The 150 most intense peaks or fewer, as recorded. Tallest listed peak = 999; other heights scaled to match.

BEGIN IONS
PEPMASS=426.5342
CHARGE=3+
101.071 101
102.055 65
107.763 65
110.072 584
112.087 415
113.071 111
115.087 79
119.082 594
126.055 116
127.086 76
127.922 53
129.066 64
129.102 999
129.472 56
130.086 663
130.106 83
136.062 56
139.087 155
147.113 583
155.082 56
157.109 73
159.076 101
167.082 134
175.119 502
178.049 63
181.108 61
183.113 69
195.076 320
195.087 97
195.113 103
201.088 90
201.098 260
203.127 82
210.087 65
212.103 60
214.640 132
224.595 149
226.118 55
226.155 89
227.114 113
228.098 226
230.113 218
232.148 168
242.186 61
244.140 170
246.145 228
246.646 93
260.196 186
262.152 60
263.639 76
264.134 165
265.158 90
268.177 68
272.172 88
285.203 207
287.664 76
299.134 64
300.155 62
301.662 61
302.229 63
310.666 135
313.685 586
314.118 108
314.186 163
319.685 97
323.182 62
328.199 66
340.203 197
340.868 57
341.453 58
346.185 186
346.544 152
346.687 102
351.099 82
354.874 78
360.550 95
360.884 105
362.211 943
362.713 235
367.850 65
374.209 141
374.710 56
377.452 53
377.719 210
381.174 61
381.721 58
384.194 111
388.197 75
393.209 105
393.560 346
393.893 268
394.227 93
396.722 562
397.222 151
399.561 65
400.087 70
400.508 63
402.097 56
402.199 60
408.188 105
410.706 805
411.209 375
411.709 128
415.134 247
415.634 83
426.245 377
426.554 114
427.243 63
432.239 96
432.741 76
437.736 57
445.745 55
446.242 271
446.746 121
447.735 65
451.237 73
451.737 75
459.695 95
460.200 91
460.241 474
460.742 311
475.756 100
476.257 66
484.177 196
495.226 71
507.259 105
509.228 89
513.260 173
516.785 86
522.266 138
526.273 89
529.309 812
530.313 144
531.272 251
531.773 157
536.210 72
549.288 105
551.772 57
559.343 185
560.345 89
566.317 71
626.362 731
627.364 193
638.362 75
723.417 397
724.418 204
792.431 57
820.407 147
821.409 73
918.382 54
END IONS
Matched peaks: y1 175.119; y4 529.309; y4^2 265.158; y5 626.362; y5^2 313.685; y6 723.417; y6^2 362.211; b2 230.113; y1-18 157.109; y7-98 792.431; y7-98^2 396.722; y9-98^2 475.756; b2-18 212.103; b3-18 299.134; Q immonium 101.071; E immonium 102.055; R-17 immonium 112.087; y5^2 13C 314.186; y6^2 13C 362.713; y7-98^2 13C 397.222; y9-98^2 13C 476.257; y4 13C 530.313; y5 13C 627.364; y6 13C 724.418
Best match: TQSAS(+79.97)PPPKER
Est. probability: 95%
Other possibilities: TQS(+79.97)ASPPPKER (5%)
The site of the modification is ambiguous.
Calculated mass: 1276.5813 Da
Matched intensity: 27%
Bond coverage: 5 of 10
From protein: LINE-1 retrotransposable element ORF1 protein (L1RE1, Q9UN81)
Residues: 14-24
Taxon: Homo sapiens
Precursor neutral mass: 1276.581 Da

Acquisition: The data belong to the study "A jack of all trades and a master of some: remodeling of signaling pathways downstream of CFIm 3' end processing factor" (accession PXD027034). Organism(s): Homo sapiens. Experimental condition: material: cultured cells (cell line). Measured on Q Exactive HF.